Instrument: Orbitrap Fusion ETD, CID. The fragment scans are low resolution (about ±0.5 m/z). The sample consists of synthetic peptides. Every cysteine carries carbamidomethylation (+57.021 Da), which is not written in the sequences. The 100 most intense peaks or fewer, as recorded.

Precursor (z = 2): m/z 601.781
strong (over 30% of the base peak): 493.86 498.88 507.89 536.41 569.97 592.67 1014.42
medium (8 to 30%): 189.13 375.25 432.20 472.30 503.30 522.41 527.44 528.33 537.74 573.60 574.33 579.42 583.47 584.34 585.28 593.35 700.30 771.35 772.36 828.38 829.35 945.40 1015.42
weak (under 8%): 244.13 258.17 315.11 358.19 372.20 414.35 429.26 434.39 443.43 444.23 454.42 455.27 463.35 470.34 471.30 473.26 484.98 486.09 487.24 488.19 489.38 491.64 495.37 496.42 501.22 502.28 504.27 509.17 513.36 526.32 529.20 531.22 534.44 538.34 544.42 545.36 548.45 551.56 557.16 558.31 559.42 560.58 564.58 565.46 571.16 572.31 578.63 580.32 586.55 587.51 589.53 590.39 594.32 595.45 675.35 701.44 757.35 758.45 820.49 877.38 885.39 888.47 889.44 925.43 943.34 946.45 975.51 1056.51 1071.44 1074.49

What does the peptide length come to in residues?
The peptide is 13 residues long.

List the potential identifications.
GAEGGRGDAGWGL - 0.99

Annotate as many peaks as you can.
189.13: y2, 375.25: y3, 432.20: y4, 503.30: y5, 675.35: y7, 888.47: y9, 945.40: y10, 1074.49: y11, 537.74: y11^2+, 573.60: y12^2+, 258.17: b3, 315.11: b4, 372.20: b5, 700.30: b8, 771.35: b9, 828.38: b10, 1014.42: b11, 507.89: b11^2+, 1071.44: b12, 536.41: b12^2+, 1056.51: y11-18, 498.88: b11-18^2+, 592.67: prec-18^2+, 504.27: y5 isotope, 701.44: b8 isotope, 772.36: b9 isotope, 829.35: b10 isotope, 889.44: y9 isotope, 946.45: y10 isotope, 1015.42: b11 isotope

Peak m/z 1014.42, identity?
m/z 1014.42 corresponds to b11, i.e. the first 11 residues (GAEGGRGDAGW), charge 1+.

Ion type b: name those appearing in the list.
b3, b4, b5, b8, b9, b10, b11 and b12.